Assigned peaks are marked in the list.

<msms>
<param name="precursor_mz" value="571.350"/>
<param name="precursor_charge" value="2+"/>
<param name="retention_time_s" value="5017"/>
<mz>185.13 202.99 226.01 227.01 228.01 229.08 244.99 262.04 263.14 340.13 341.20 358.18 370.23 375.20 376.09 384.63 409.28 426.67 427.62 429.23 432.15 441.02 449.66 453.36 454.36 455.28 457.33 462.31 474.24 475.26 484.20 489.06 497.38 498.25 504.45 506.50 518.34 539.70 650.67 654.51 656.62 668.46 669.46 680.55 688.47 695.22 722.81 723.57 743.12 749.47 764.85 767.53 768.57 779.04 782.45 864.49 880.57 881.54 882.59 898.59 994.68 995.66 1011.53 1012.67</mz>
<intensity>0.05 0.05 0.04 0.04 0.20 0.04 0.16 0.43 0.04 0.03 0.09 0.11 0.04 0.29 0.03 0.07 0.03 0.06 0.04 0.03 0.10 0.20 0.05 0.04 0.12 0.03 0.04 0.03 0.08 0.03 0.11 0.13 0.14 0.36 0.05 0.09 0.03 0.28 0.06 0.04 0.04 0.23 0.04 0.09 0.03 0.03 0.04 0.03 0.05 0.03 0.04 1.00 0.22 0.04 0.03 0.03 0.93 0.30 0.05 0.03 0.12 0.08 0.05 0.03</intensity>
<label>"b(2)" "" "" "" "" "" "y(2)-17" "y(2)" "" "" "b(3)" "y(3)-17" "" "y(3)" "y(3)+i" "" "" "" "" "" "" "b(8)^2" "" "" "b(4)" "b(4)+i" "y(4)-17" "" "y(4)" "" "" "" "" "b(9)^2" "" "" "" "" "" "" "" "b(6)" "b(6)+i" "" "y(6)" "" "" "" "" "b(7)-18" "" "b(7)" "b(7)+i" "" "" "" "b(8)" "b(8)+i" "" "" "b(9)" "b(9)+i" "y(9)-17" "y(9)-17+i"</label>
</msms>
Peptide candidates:
1) IARILTVINE (prob. 99%)
Mods: none; Protein: Large ribosomal subunit protein uL29 (rpl35, O74904); Organism: Schizosaccharomyces pombe; Cleavage: one end was not made by the enzyme; Order not fixed by the main ion series: I1-A2, L5-T6

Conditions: The sample comes from Schizosaccharomyces pombe OY26. The sample: strain: oy26; material: whole cell lysate; extract: in-gel digest with GluC. Protein cleavage by Glu-C. Instrument and fragmentation method: LTQ Orbitrap Elite, CID. Fragment tolerance: 0.5 m/z.